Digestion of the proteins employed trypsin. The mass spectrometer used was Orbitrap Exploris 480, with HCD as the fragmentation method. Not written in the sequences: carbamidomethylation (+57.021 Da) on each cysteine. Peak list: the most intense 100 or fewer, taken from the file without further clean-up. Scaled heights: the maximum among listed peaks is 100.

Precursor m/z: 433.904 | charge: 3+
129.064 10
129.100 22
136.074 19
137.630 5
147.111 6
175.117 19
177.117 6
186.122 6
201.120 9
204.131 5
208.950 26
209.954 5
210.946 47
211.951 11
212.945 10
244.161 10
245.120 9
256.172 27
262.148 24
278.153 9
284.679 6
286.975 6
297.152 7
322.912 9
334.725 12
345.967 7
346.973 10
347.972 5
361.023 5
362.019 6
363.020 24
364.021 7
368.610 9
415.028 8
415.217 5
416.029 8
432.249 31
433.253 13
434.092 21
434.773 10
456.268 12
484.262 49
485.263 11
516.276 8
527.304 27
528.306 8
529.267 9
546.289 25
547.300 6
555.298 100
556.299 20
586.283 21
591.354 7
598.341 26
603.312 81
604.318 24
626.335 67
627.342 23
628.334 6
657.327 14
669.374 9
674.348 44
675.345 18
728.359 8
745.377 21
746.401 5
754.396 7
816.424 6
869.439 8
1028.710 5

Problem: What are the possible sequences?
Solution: RVPMAAAGNGLSR (99%)

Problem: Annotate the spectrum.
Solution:
y1: 175.117
y2: 262.148
y4: 432.249
y5: 546.289
y6: 603.312
y7: 674.348
y8: 745.377
y9: 816.424
b2: 256.172
b3++: 177.117
b4: 484.262
b5: 555.298
b5++: 278.153
b6: 626.335
b8: 754.396
y2-NH3: 245.120
y4-NH3: 415.217
y5-NH3: 529.267
y6-NH3: 586.283
y7-NH3: 657.327
y8-NH3: 728.359
a4: 456.268
a5: 527.304
a6: 598.341
internal-AG: 129.064
internal-LS: 201.120
y4 iso1: 433.253
b4 iso1: 485.263
a5 iso1: 528.306
b5 iso1: 556.299
y6 iso1: 604.318
b6 iso1: 627.342
y7 iso1: 675.345

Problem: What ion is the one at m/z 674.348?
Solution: The annotation at m/z 674.348 is y7, which stands for the last 7 residues (AGNGLSR), charge 1+.

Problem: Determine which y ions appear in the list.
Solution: y1, y2, y4, y5, y6, y7, y8 and y9.

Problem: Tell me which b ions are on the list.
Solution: b2, b3, b4, b5, b6 and b8.